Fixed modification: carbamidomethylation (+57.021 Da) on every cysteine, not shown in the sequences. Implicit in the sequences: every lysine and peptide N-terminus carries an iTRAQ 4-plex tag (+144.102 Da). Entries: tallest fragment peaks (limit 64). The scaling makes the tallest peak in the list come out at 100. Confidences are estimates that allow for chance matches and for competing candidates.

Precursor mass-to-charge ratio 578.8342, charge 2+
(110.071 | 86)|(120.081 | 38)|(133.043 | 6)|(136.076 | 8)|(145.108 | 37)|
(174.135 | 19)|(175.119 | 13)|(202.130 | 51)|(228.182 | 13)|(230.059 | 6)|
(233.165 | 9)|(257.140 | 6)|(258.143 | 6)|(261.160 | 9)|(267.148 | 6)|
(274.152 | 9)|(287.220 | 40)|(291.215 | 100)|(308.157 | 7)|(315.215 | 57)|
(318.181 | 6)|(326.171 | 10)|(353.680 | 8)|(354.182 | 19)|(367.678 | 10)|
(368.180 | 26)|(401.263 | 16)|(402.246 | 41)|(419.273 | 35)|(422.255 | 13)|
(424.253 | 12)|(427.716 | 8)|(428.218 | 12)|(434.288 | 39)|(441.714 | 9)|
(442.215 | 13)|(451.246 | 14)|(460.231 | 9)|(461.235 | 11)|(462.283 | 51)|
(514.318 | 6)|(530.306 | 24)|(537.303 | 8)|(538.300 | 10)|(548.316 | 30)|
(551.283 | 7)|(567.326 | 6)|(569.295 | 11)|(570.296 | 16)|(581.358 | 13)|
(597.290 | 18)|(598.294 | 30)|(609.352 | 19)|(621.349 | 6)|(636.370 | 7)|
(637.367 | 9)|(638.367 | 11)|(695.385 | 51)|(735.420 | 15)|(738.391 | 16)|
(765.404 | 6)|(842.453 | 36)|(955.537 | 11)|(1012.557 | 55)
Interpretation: GLFFEQK
Confidence in the match: confident
Modifications: only the fixed ones
Elemental formula: C50[13C]6H85N11[15N]2O13
Mass error: +0.6 ppm
Bond coverage: 6 of 6
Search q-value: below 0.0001
Protein: Sterile alpha motif domain-containing protein 15 (Samd15, F6XZJ7)
Location: 561-567
Protein's organism: Mus musculus
Measured neutral mass: 1155.654 Da
Fragment assignments: 120.081 [Imm-F]; 145.108 [cleaved tag]; 174.135 [a1]; 202.130 [b1]; 233.165 [int LF-CO]; 261.160 [int LF]; 287.220 [a2]; 291.215 [y1]; 315.215 [b2]; 401.263 [y2-H2O]; 402.246 [y2-NH3]; 419.273 [y2]; 434.288 [a3]; 462.283 [b3]; 530.306 [y3-H2O]; 548.316 [y3]; 581.358 [a4]; 609.352 [b4]; 695.385 [y4]; 738.391 [b5]; 842.453 [y5]; 955.537 [y6]

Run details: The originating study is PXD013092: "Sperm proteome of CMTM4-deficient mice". Source species: Mus musculus. Sample conditions: material: sperm; itraq mix: Cmtm4 knockout and wild type. enzyme=trypsin. Run on Q Exactive.